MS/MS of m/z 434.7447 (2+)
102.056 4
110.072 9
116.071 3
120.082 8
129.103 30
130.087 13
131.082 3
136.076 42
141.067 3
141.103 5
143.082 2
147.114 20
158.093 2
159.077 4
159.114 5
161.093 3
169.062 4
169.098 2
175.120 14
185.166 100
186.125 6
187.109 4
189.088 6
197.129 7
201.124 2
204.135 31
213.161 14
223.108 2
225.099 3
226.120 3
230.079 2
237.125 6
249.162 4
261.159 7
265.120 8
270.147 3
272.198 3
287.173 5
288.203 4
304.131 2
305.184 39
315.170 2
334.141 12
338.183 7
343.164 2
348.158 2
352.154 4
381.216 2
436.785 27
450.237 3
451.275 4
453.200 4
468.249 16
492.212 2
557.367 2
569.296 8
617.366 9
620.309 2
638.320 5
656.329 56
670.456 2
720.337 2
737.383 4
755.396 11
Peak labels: 129.103 y1-H2O, 130.087 y1-NH3, 131.082 internal TG-CO, 136.076 imm(Y), 141.067 internal TG-H2O, 147.114 y1, 159.077 internal TG, 161.093 internal ST-CO, 185.166 a2, 186.125 y2-H2O, 187.109 y2-NH3, 189.088 internal ST, 204.135 y2, 213.161 b2, 237.125 internal TY-CO, 265.120 internal TY, 272.198 a3, 287.173 y3-H2O, 305.184 y3, 334.141 internal STY-H2O, 352.154 internal STY, 450.237 y4-H2O, 453.200 internal STYT, 468.249 y4, 569.296 y5, 638.320 y6-H2O, 656.329 y6, 737.383 y7-H2O, 755.396 y7
Sequence: LVSTYTGK (99%)
Modifications: none
Formula: C39H65N9O13
Calculated mass: 867.4702 Da
Mass error: +5.4 ppm
Bond coverage: 7 of 7
Neutral mass: 867.475 Da

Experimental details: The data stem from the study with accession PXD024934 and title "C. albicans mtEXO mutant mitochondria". The sample comes from Candida albicans. Sample details: material: isolated mitochondria; extract: FASP trypsin digest. The protease used was trypsin. Run on LTQ Orbitrap Elite, fragmented with HCD.